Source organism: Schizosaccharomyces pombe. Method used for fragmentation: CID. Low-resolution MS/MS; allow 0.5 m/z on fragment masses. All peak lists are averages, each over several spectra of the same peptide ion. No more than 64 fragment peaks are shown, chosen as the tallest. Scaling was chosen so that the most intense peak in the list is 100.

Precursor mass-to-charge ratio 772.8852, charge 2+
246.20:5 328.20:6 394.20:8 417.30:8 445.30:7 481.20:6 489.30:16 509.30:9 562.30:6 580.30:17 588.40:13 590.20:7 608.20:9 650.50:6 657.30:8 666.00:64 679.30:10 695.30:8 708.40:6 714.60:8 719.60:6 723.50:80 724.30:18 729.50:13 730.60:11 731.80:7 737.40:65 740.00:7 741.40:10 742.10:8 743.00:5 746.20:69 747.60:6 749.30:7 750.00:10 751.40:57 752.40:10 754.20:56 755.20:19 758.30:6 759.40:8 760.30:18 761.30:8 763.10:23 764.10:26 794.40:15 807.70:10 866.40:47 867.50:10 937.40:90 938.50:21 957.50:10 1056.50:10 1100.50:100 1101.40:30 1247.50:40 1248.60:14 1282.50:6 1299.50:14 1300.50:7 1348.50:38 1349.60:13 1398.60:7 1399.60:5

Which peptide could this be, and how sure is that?
1. VPTFYADYVNEVK - 0.99

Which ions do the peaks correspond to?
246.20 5 y2+
328.20 6 n/a
394.20 8 n/a
417.30 8 a4+
445.30 7 b4+
481.20 6 n/a
489.30 16 y4+
509.30 9 n/a
562.30 6 n/a
580.30 17 a5+
588.40 13 y5+
590.20 7 b5-H2O+
608.20 9 b5+
650.50 6 n/a
657.30 8 n/a
666.00 64 y11-H2O++
679.30 10 b6+
695.30 8 n/a
708.40 6 n/a
714.60 8 n/a
719.60 6 n/a
723.50 80 y12++
724.30 18 n/a
729.50 13 n/a
730.60 11 n/a
731.80 7 n/a
737.40 65 n/a
740.00 7 n/a
741.40 10 n/a
742.10 8 n/a
743.00 5 n/a
746.20 69 n/a
747.60 6 n/a
749.30 7 n/a
750.00 10 n/a
751.40 57 y6+
752.40 10 y6+ isotope
754.20 56 n/a
755.20 19 n/a
758.30 6 n/a
759.40 8 n/a
760.30 18 n/a
761.30 8 n/a
763.10 23 n/a
764.10 26 p-H2O++
794.40 15 b7+
807.70 10 n/a
866.40 47 y7+
867.50 10 y7+ isotope
937.40 90 y8+
938.50 21 y8+ isotope
957.50 10 b8+
1056.50 10 b9+
1100.50 100 y9+
1101.40 30 y9+ isotope
1247.50 40 y10+
1248.60 14 y10+ isotope
1282.50 6 b11-NH3+
1299.50 14 b11+
1300.50 7 b11+ isotope
1348.50 38 y11+
1349.60 13 y11+ isotope
1398.60 7 b12+
1399.60 5 b12+ isotope

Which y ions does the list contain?
y2, y4, y5, y6, y7, y8, y9, y10, y11 and y12.

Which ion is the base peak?
The peak at m/z 1100.50 belongs to y9+, i.e. the last 9 residues (YADYVNEVK), charge 1+.